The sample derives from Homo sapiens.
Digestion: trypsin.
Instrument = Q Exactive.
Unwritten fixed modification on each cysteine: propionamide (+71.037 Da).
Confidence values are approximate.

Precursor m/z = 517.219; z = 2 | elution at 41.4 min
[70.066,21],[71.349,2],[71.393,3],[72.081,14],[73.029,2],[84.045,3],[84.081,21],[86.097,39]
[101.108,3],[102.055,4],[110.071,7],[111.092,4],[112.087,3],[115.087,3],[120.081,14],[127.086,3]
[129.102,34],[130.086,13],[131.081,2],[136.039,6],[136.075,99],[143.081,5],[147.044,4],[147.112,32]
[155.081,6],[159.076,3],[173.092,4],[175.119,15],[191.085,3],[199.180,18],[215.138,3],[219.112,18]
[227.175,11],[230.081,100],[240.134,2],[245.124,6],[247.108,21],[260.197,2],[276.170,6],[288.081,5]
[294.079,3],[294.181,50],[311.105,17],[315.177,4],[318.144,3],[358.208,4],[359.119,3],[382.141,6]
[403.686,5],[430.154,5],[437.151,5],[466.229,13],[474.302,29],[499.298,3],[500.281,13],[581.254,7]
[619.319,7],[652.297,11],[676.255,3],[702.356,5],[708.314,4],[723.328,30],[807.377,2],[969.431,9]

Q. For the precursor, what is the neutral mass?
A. Neutral mass: 1032.423 Da; formula: (m/z − 1.00728) × 2.

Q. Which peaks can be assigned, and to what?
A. 147.112 y1 +K; 294.181 y2 +F; 466.229 y4 +GD; 581.254 y5 +D; 652.297 y6 +A; 723.328 y7 +A; 311.105 b2 +YM(+15.99); 382.141 b3 +A; 129.102 y1-H2O; 130.086 y1-NH3; 276.170 y2-H2O; 247.108 b2-CH4SO; 318.144 b3-CH4SO; 676.255 b7-CH4SO; 288.081 internal DGD; 359.119 internal ADGD; 84.081 immonium K-NH3; 101.108 immonium K; 120.081 immonium F; 136.075 immonium Y

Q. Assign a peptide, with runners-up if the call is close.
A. {"YM(+15.99)AADGDFK": "99%"}

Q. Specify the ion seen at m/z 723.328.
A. For m/z 723.328, the assignment is y7: the last 7 residues (AADGDFK), charge 1+.

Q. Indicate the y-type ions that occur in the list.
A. y1, y2, y4, y5, y6 and y7.

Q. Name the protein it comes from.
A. Galectin-1 (LGALS1, P09382), residues 120 to 128.

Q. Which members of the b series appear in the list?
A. b2 and b3.